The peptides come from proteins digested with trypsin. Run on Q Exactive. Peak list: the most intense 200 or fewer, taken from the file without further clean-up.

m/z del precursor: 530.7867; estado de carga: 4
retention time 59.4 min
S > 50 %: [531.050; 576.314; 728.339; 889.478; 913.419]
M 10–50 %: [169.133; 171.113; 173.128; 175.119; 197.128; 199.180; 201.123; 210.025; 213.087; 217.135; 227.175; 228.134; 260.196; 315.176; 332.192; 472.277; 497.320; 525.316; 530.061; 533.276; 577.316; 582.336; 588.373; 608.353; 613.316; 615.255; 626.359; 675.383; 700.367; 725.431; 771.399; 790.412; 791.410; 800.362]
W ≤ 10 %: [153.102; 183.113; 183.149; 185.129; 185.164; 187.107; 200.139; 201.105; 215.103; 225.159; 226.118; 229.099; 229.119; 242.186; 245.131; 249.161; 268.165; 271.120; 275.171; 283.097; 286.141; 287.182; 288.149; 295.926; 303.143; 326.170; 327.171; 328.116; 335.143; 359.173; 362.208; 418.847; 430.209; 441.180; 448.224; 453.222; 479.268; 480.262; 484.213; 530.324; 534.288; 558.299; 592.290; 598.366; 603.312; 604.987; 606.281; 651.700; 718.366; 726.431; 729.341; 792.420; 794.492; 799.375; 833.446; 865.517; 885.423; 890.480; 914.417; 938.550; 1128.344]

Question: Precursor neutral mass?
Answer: Subtract 1.00728 from the m/z and multiply the result by 4: 2119.118 Da.

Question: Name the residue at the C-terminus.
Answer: K = lysine.

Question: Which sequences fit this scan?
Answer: IMRPDDANIVGNVHGGTILK
Posterior probability: 99%

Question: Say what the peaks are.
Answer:
b3++ 201.123
a2 217.135
y2-H2O 242.186
b2 245.131
y2 260.196
internal PDD 328.116
internal RPDD 484.213
y6 588.373
b5 613.316
y7 725.431
y7 M+1 726.431
b6 728.339
b6 M+1 729.341
b7 799.375
a8 885.423
b8 913.419
b8 M+1 914.417
y9 938.550

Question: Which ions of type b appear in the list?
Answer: b2, b3, b5, b6, b7 and b8.

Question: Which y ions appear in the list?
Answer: y2, y6, y7 and y9.

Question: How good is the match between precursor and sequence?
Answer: m/z calculated: 530.7875. Resulting error: -1.5 ppm.